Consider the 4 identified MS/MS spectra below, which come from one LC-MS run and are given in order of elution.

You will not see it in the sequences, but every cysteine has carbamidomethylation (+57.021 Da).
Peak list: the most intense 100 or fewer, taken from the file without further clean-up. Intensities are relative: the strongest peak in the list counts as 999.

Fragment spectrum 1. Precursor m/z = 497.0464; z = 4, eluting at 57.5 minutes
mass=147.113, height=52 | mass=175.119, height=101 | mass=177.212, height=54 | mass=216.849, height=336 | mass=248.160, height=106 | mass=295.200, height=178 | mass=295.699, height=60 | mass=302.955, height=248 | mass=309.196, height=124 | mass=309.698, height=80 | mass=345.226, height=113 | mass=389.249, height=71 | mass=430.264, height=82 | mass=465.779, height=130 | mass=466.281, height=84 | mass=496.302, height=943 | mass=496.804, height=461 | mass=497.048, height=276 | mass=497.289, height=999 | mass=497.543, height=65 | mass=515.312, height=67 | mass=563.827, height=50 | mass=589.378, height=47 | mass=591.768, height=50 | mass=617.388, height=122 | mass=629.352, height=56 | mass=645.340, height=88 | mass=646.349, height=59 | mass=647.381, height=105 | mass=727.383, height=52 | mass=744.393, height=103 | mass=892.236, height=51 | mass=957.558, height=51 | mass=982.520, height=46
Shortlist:
  IRLPHLEAVVIGRGPETK | probable
Precursor error: -0.8 ppm
Precursor neutral mass: 1984.156 Da
Ion assignments:
147.113 → y1
248.160 → y2
309.196 → b5(2+)
309.698 → b5(2+) iso1
430.264 → b7(2+)
465.779 → b8(2+)
466.281 → b8(2+) iso1
497.048 → precursor(4+)
515.312 → b9(2+)
563.827 → y11(2+)
617.388 → b5
727.383 → y7-NH3
744.393 → y7

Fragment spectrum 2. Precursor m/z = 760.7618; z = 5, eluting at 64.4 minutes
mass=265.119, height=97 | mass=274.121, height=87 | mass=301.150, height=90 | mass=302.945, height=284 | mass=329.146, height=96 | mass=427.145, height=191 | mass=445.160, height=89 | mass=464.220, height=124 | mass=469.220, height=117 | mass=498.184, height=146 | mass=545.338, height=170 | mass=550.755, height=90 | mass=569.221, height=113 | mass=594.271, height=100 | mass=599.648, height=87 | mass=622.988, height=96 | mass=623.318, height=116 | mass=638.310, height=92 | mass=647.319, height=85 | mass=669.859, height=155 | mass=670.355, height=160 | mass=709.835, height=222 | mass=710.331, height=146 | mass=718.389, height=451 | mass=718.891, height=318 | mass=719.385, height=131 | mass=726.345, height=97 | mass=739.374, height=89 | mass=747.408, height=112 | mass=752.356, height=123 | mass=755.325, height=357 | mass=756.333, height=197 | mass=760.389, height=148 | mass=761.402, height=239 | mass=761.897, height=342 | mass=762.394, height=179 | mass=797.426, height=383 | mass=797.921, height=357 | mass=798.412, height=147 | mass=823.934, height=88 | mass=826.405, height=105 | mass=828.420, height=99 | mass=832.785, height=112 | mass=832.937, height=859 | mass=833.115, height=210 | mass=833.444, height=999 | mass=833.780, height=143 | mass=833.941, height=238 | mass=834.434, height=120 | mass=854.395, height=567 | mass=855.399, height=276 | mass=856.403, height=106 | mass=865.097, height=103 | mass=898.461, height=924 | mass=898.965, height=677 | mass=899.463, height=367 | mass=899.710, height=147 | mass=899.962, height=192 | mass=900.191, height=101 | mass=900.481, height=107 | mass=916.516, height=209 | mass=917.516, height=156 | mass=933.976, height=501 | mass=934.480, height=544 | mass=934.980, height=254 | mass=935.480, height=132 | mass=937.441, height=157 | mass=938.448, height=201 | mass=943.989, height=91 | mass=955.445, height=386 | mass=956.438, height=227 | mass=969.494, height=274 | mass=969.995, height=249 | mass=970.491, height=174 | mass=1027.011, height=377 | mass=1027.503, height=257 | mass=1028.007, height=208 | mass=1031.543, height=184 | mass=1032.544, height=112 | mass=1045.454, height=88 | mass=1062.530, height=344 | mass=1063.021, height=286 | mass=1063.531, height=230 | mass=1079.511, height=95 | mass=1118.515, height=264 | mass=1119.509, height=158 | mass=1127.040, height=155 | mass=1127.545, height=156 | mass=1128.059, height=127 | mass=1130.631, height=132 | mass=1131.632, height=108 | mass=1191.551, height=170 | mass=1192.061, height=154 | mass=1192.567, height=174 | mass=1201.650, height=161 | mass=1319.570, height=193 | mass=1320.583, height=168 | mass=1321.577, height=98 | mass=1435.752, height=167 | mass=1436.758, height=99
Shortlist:
  SRCFGFVTYSNVEEADAAMAASPHAVDGNTVELKR | confident
Precursor error: -0.1 ppm
Precursor neutral mass: 3798.773 Da
Ion assignments:
265.119 → internal TY
274.121 → internal AAM
301.150 → internal SNV
329.146 → internal ADAA
469.220 → b8-H2O(2+)
545.338 → y4
550.755 → b9-H2O(2+)
594.271 → b10-H2O(2+)
622.988 → y18(3+)
623.318 → y18(3+) iso1
669.859 → y12(2+)
670.355 → y12(2+) iso1
709.835 → b12(2+)
710.331 → b12(2+) iso1
718.389 → y13(2+)
718.891 → y13(2+) iso1
755.325 → b6
756.333 → b6 iso1
797.426 → y15(2+)
797.921 → y15(2+) iso1
823.934 → y16-H2O(2+)
826.405 → a7
832.937 → y16(2+)
833.444 → y16(2+) iso1
833.941 → y16(2+) iso2
854.395 → b7
855.399 → b7 iso1
856.403 → b7 iso2
898.461 → y17(2+)
898.965 → y17(2+) iso1
899.463 → y17(2+) iso2
899.962 → y17(2+) iso3
916.516 → y8
917.516 → y8 iso1
933.976 → y18(2+)
934.480 → y18(2+) iso1
934.980 → y18(2+) iso2
935.480 → y18(2+) iso3
937.441 → b8-H2O
955.445 → b8
969.494 → y19(2+)
969.995 → y19(2+) iso1
970.491 → y19(2+) iso2
1027.011 → y20(2+)
1031.543 → y9
1032.544 → y9 iso1
1062.530 → y21(2+)
1118.515 → b9
1119.509 → b9 iso1
1127.040 → y22(2+)
1127.545 → y22(2+) iso1
1130.631 → y10
1131.632 → y10 iso1
1191.551 → y23(2+)
1192.061 → y23(2+) iso1
1192.567 → y23(2+) iso2
1201.650 → y11
1319.570 → b11
1320.583 → b11 iso1
1321.577 → b11 iso2
1435.752 → y13
1436.758 → y13 iso1

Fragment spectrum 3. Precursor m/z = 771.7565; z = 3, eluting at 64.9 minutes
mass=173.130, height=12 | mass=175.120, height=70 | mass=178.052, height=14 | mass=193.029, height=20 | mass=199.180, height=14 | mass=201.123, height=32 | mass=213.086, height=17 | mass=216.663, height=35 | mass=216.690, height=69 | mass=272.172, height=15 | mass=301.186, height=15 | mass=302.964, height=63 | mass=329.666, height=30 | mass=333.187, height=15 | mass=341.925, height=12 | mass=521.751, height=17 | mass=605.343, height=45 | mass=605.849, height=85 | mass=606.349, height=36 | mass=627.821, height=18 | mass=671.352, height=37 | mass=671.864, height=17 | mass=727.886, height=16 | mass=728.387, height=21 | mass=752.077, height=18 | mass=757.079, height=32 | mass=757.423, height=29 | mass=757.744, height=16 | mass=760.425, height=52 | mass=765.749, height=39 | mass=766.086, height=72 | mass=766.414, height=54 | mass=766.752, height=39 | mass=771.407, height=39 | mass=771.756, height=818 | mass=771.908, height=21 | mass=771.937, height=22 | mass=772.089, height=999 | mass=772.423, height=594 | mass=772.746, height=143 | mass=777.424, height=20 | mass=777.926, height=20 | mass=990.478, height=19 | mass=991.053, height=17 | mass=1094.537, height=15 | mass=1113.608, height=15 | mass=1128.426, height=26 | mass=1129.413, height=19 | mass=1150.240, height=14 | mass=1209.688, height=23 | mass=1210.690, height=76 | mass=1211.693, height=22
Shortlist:
  TRRDEPTGEVLSLVGKLEGTR | probable
Precursor error: +1.2 ppm
Precursor neutral mass: 2312.248 Da
Ion assignments:
175.120 → y1
329.666 → b5(2+)
333.187 → y3
521.751 → b9(2+)
627.821 → b11(2+)
671.352 → b12(2+)
727.886 → b13(2+)
728.387 → b13(2+) iso1
760.425 → y7
765.749 → precursor-H2O(3+)
766.086 → precursor-NH3(3+)
766.414 → precursor-NH3(3+) iso1
766.752 → precursor-NH3(3+) iso2
771.756 → precursor(3+)
772.089 → precursor(3+) iso1
772.423 → precursor(3+) iso2
777.424 → b14(2+)
777.926 → b14(2+) iso1
991.053 → b18(2+)

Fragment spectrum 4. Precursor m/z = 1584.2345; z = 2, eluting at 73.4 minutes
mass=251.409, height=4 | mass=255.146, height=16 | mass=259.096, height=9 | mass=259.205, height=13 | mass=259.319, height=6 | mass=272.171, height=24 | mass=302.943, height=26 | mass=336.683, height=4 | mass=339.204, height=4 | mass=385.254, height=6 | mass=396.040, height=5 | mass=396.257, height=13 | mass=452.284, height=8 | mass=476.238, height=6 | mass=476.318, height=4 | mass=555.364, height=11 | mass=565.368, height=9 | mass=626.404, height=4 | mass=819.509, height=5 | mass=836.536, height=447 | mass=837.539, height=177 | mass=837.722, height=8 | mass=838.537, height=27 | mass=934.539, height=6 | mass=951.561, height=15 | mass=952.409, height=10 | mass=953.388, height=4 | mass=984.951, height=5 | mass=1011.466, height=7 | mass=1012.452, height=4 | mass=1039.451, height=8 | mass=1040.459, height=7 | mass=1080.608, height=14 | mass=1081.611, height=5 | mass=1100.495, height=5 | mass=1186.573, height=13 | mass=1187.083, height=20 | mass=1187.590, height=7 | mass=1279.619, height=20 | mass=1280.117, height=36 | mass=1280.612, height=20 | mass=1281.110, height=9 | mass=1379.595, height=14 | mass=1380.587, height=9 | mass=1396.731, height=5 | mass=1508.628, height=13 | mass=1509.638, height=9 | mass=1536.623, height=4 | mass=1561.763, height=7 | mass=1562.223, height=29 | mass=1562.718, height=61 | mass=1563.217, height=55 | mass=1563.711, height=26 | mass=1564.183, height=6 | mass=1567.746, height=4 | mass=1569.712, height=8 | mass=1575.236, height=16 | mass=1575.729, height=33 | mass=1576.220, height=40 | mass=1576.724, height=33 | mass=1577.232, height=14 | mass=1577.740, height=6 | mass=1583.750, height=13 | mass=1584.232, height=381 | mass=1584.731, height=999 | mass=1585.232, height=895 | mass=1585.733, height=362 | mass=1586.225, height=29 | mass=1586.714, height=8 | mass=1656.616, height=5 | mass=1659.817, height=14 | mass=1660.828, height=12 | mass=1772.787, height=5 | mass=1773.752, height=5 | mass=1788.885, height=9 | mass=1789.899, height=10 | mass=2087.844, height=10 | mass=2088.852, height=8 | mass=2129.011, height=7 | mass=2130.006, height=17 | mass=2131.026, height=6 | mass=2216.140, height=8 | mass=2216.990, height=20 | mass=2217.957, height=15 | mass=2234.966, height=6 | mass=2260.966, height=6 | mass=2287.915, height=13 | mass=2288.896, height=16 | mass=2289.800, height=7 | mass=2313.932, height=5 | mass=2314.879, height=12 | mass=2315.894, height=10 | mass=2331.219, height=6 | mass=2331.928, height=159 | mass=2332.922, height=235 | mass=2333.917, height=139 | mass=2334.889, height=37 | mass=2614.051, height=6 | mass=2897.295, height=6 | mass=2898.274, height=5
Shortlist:
  TFTMEGERSPNEEYTWEEDPLAGIIPR | probable
Precursor error: -0.3 ppm
Precursor neutral mass: 3166.454 Da
Ion assignments:
255.146 → y2-NH3
272.171 → y2
339.204 → internal PLAG
385.254 → y3
452.284 → internal PLAGI
555.364 → y5
565.368 → internal PLAGII
626.404 → y6
819.509 → y8-NH3
836.536 → y8
837.539 → y8 iso1
838.537 → y8 iso2
934.539 → y9-NH3
951.561 → y9
952.409 → b8
1039.451 → b9
1040.459 → b9 iso1
1080.608 → y10
1081.611 → y10 iso1
1186.573 → y20(2+)
1187.083 → y20(2+) iso1
1187.590 → y20(2+) iso2
1279.619 → y22(2+)
1280.117 → y22(2+) iso1
1280.612 → y22(2+) iso2
1281.110 → y22(2+) iso3
1379.595 → b12
1380.587 → b12 iso1
1508.628 → b13
1509.638 → b13 iso1
1575.236 → precursor-H2O(2+)
1575.729 → precursor-H2O(2+) iso1
1576.220 → precursor-H2O(2+) iso2
1576.724 → precursor-H2O(2+) iso3
1584.232 → precursor(2+)
1584.731 → precursor(2+) iso1
1585.232 → precursor(2+) iso2
1585.733 → precursor(2+) iso3
1659.817 → y14
1660.828 → y14 iso1
1788.885 → y15
1789.899 → y15 iso1
2087.844 → b17
2088.852 → b17 iso1
2129.011 → y18
2130.006 → y18 iso1
2131.026 → y18 iso2
2313.932 → b19-H2O
2314.879 → b19-NH3
2315.894 → b19-NH3 iso1
2331.928 → b19
2332.922 → b19 iso1
2333.917 → b19 iso2

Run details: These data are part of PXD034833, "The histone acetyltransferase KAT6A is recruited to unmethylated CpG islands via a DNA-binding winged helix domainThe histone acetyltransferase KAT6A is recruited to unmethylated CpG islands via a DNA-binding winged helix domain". The sample is from Homo sapiens. Affinity purification–mass spectrometry to identify interaction partners of the histone acetyltransferase KAT6A. FLAG-HA-tagged wild-type KAT6A, a winged helix WH1 KQ-AA DNA-binding mutant and a FLAG-HA-GFP control were stably expressed in HEK293 cells and immunoprecipitated, in biological triplicates. Experimental condition: strain: HEK293; material: cells; extract: FLAG immunoprecipitation. The digestion used trypsin. Fragmentation by HCD; spectra measured on Q Exactive HF.